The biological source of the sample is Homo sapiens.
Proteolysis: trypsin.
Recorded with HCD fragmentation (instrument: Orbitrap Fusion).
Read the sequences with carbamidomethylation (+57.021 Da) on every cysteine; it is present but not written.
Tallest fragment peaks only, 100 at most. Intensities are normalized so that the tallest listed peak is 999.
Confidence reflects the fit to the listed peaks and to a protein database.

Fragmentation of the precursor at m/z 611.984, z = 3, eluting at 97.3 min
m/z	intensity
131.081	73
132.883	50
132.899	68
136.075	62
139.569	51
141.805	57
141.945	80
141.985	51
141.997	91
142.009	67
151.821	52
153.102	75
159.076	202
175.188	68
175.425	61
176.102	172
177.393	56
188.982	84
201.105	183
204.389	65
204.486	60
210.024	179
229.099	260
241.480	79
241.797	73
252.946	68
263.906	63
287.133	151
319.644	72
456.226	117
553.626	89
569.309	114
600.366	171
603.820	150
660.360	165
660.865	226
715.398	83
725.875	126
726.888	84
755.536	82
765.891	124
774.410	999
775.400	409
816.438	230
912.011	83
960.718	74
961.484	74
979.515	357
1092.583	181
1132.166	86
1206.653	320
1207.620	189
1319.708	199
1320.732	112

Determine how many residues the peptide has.
The peptide has 16 residues.

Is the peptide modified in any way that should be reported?
Yes, modified as follows: a heavy SILAC label on R12 and a SILAC label on K16.

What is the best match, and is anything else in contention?
  TGQPMINLYTDR[+6.0201]ETGK[+4.0251] (prob. 0.99)

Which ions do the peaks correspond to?
600.366: y5 | 715.398: y6 +D | 816.438: y7 +T | 979.515: y8 +Y | 1092.583: y9 +L | 603.820: y10²⁺ +N | 1319.708: y11 +I | 660.360: y11²⁺ | 725.875: y12²⁺ +M | 774.410: y13²⁺ +P | 159.076: b2 +TG | 287.133: b3 +Q | 961.484: y8-H2O | 765.891: y13-NH3²⁺ | 131.081: a2 | 201.105: int PM-CO | 229.099: int PM | 456.226: int PMIN | 569.309: int PMINL | 136.075: Y immonium | 660.865: y11²⁺ M+1